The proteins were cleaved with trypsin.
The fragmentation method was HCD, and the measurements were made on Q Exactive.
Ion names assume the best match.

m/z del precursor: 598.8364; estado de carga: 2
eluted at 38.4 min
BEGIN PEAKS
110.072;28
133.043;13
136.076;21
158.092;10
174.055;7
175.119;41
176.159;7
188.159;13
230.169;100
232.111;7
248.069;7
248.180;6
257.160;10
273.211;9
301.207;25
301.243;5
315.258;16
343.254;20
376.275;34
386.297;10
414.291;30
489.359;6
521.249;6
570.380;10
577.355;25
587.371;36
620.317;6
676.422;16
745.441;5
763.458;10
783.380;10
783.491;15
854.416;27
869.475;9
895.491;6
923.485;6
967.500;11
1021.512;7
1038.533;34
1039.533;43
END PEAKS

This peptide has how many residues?
Residue count: 8.

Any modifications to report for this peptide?
Yes, it bears a TMT 6/10/11-plex tag on the N-terminus and carbamidomethylation on C6.

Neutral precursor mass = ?
That works out to 1195.658 Da: (m/z − 1.00728) × 2.

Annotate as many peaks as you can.
  175.12 y(1) +R
  521.25 y(4) +SC(+57.02)V
  620.32 y(5) +V
  783.38 y(6) +Y
  854.42 y(7) +A
  343.25 b(1) +(+229.16)-L
  414.29 b(2) +A
  577.36 b(3) +Y
  676.42 b(4) +V
  763.46 b(5) +S
  923.49 b(6) +C(+57.02)
  158.09 y(1)-NH3
  257.16 y(2)-NH3
  745.44 b(5)-H2O
  315.26 a(1)
  386.30 a(2)
  895.49 a(6)
  133.04 imm(C(cam))
  136.08 imm(Y)
  230.17 cleaved tag

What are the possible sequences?
#1 (+229.16)-LAYVSC(+57.02)VR, almost certain

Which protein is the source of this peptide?
Patatin-like phospholipase domain-containing protein 6 (PNPLA6, Q8IY17), residues 1203 to 1210.